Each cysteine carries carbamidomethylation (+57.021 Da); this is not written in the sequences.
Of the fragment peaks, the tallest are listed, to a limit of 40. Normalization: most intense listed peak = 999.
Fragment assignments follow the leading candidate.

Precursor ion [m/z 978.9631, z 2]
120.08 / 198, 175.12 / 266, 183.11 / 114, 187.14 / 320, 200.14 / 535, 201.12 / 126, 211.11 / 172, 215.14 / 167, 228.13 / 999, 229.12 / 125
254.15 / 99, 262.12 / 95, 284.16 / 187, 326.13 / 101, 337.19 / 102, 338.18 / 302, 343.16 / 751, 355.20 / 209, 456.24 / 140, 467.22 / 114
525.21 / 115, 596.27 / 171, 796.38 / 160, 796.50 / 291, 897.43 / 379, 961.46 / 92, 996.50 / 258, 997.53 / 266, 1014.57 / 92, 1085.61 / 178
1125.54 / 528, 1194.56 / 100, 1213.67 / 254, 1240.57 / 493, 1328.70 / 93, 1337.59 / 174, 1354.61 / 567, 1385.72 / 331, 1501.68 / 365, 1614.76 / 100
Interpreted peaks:
b2: 228.13
b3: 343.16
y11: 1354.61
a2: 200.14
y9: 1125.54
y10: 1240.57
y7: 897.43
y12: 1501.68
y2: 338.18
y1: 175.12
y8: 996.50
imm F: 120.08
y11-NH3: 1337.59
b2-NH3: 211.11
y4: 596.27
y6: 796.38
b4: 456.24
internal VT: 201.12
internal LD: 229.12
internal VT-H2O: 183.11
y3: 467.22
b3-NH3: 326.13
y13: 1614.76
internal FN: 262.12
Hits: {"NLDLFNN(deam)EVTSIEEYR": "confident, 99%"}
PTMs: deamidation on N7; Elemental formula: C85H129N21O32; Calculated monoisotopic mass: 1955.9113 Da; Cleavages seen: 13 of 15; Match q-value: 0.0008; Residues whose order the peaks leave open: N1-L2, S11-I12

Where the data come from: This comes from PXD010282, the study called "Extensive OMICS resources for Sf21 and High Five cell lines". The study's record names Spodoptera frugiperda and Trichoplusia ni. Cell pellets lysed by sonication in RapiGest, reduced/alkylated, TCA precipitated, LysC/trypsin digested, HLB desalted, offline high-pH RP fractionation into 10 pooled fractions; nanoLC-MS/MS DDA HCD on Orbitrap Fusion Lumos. Experimental condition: strain: Sf21; material: cells; extract: tryptic peptides, high pH reversed-phase prefractionated; method: MaxQuant Andromeda peak list, HCD FTMS. The proteins underwent trypsin digestion. The software merged each recognised isotope cluster into one peak at charge 1.